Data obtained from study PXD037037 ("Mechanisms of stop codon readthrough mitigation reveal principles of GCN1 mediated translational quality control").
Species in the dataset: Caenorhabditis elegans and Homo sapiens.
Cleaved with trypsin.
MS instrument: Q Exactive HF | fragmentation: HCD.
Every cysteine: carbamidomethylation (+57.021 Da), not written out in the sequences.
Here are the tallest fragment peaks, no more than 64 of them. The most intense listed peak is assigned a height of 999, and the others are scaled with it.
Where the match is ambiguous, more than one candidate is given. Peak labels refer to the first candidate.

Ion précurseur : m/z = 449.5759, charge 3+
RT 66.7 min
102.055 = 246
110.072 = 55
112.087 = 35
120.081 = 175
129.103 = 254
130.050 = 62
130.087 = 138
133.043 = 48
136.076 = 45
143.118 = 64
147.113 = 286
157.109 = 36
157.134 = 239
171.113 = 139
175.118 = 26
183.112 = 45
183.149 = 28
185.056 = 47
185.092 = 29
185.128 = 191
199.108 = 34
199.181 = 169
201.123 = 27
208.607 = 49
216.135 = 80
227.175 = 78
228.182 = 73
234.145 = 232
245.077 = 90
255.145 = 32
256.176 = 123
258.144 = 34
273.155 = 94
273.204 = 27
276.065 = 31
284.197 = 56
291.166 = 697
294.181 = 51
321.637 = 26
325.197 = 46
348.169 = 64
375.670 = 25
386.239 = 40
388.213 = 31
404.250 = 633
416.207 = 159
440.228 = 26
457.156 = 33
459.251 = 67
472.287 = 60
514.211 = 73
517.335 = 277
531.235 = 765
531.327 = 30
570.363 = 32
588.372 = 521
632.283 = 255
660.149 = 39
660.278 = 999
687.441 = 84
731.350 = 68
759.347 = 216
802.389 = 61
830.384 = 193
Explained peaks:
102.06 → imm E
112.09 → imm R-NH3
120.08 → b2-NH3++
129.10 → y1-H2O
130.09 → y1-NH3
133.04 → imm C(cam)
143.12 → int VA-CO
147.11 → y1
157.13 → int AI-CO
171.11 → int VA
185.13 → int AI
199.18 → int II-CO
208.61 → b3++
216.14 → y2-H2O
227.18 → int II
228.18 → a2
234.15 → y2
245.08 → int DE
256.18 → b2
258.14 → int IGS
273.16 → y3-H2O
276.07 → int CD
284.20 → int VAI
291.17 → y3
321.64 → b5-H2O++
386.24 → y4-H2O
388.21 → a3
404.25 → y4
416.21 → b3
514.21 → b4-NH3
517.34 → y5
531.24 → b4
570.36 → y6-H2O
588.37 → y6
632.28 → a5
660.28 → b5
687.44 → y7
731.35 → a6
759.35 → b6
802.39 → a7
830.38 → b7
Ranked matches: {"RVCDEVAIIGSK": 0.99}
Modified residues: only the fixed ones; Monoisotopic mass: 1345.7024 Da; Precursor error: +2.6 ppm; Matched intensity: 90%; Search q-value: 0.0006; From protein: Small ribosomal subunit protein eS17 (rps-17, O01692); Residues the ladder does not order: R1-V2